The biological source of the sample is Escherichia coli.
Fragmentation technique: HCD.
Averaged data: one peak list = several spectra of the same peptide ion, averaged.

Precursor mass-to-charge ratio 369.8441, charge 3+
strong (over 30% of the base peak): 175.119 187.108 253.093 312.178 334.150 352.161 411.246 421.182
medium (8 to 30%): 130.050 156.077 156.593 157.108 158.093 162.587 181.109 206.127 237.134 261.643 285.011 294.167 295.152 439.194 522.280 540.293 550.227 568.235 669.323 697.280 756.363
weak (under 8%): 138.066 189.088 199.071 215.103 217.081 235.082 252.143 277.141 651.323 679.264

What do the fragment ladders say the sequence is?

Precursor (3+) at m/z 369.8441: neutral mass 1106.510 Da.

y-ion series, C-terminus onward, starting at 19.018 (water plus a proton):
y1 175.119: +156.101 = R
y2 312.178: +137.059 = H
y3 411.246: +99.068 = V
y4 540.293: +129.047 = E
y6 756.363: +216.070 = a gap, perhaps D + T, or E + S
Subtract the last y ion from the whole peptide (MH+): 351.15 = a gap of unknown composition

Beginning at a proton (1.007), read the b ions from the N-terminus:
b2 253.093: +252.086 = a gap, perhaps D + H
b3 352.161: +99.068 = V
b4 439.194: +87.033 = S
b5 568.235: +129.041 = E
b6 697.280: +129.045 = E
Step from the final b ion to the whole peptide (MH+ - H2O): 392.23 = a gap of unknown composition

Together the steps give (252.086 Da)VSEEVHR, with each open stretch written as its mass.

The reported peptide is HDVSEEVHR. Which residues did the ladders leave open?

Gap 252.086 -> HD (252.086)
Calculated mass 1106.510 Da; observed 1106.510 Da.

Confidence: 99%
Identified fragments: y1 (175.119), y2 (312.178), y2 2+ (156.593), y3 (411.246), y3 2+ (206.127), y4 (540.293), y6 (756.363), b2 (253.093), b3 (352.161), b4 (439.194), b5 (568.235), b6 (697.280), y1-H2O (157.108), y1-NH3 (158.093), y2-H2O (294.167), y2-NH3 (295.152), y4-H2O (522.280), y4-H2O 2+ (261.643), y5-H2O (651.323), b2-H2O (235.082), b3-H2O (334.150), b4-H2O (421.182), b5-H2O (550.227), b6-H2O (679.264), internal VS (187.108), internal SE-CO (189.088), internal SE-H2O (199.071), internal DV (215.103), internal SE (217.081), internal VH (237.134)